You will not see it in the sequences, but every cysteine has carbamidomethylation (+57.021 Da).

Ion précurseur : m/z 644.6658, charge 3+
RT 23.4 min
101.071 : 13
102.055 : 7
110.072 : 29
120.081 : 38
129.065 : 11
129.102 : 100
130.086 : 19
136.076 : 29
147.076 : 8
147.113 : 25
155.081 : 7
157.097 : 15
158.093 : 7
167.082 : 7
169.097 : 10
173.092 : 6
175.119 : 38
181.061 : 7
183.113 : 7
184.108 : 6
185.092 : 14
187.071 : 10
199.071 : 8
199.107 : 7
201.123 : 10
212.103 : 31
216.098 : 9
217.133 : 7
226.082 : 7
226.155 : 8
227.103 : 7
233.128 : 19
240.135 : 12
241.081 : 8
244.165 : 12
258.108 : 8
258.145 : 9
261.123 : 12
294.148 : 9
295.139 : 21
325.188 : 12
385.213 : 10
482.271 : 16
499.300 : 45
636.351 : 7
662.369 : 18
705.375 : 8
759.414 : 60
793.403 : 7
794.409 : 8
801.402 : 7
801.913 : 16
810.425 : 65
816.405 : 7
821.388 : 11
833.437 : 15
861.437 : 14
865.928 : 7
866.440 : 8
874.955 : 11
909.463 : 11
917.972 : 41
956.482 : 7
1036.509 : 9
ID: PSQPNIRENHPYPNIR (confidence 99%)
Modifications: none
Chemical formula: C84H130N28O25
Monoisotopic mass: 1930.9762 Da
Precursor error: -0.3 ppm
Residues the ladder does not order: P4-N9, P13-I15
Peak annotations:
| m/z | ion |
|---|---|
| 101.071 | Q immonium |
| 102.055 | E immonium |
| 110.072 | H immonium |
| 136.076 | Y immonium |
| 157.097 | a2 |
| 158.093 | y1-NH3 |
| 167.082 | b2-H2O |
| 175.119 | y1 |
| 184.108 | int. PN-CO |
| 185.092 | b2 |
| 212.103 | int. PN |
| 216.098 | int. SQ |
| 233.128 | int. PY-CO |
| 261.123 | int. PY |
| 295.139 | b3-H2O |
| 325.188 | int. PNI |
| 482.271 | y4-NH3 |
| 499.300 | y4 |
| 662.369 | y5 |
| 759.414 | y6 |
| 801.913 | y13-NH3^2+ |
| 810.425 | y13^2+ |
| 909.463 | y15-NH3^2+ |
| 917.972 | y15^2+ |
| 1036.509 | b9 |

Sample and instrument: Conditions of this sample: run type: standard. The spectra were recorded with HCD fragmentation. Sample: chemically synthesised peptides.